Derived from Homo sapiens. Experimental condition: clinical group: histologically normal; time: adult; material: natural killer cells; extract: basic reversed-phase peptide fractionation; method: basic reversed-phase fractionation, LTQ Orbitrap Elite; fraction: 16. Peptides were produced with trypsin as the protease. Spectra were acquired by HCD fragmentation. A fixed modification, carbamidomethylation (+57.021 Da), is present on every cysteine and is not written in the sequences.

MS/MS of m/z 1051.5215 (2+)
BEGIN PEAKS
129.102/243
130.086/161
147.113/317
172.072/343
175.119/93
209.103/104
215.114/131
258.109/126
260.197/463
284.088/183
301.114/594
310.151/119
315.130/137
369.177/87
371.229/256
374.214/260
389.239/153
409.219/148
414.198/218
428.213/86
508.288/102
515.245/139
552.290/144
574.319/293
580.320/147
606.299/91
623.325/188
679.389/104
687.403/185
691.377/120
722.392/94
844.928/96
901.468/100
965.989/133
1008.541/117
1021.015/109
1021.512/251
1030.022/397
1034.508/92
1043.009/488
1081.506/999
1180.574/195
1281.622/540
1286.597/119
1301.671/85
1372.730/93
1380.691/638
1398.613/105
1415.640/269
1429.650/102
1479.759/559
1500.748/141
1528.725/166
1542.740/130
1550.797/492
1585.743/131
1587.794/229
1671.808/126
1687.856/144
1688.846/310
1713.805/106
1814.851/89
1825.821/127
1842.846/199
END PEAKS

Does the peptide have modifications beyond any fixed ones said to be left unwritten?
Yes, record carbamylation on the N-terminus.

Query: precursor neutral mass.
It comes to 2101.028 Da, via (m/z − 1.00728) × 2.

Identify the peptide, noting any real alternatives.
{"[Carbamyl]-QELTSQAERAEELGQELK": "99%"}

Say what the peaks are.
y1-H2O 129.102; y1-NH3 130.086; y1 147.113; b1 172.072; internal QE 258.109; y2 260.197; b2-NH3 284.088; b2 301.114; internal GQE 315.130; y3-H2O 371.229; y3 389.239; b3 414.198; internal ELGQ 428.213; b4 515.245; y5 574.319; y6 687.403; y15++ 844.928; y16++ 901.468; y17++ 965.989; p-NH3++ 1043.009; b11 1286.597; y11 1301.671; b12-NH3 1398.613; b12 1415.640; b13 1528.725; b14 1585.743; y14 1587.794; y15-NH3 1671.808; y15 1688.846; b15 1713.805; a16 1814.851; b16-NH3 1825.821; b16 1842.846

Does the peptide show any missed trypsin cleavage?
After R9; 1 in total.

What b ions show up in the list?
b1, b2, b3, b4, b11, b12, b13, b14, b15 and b16.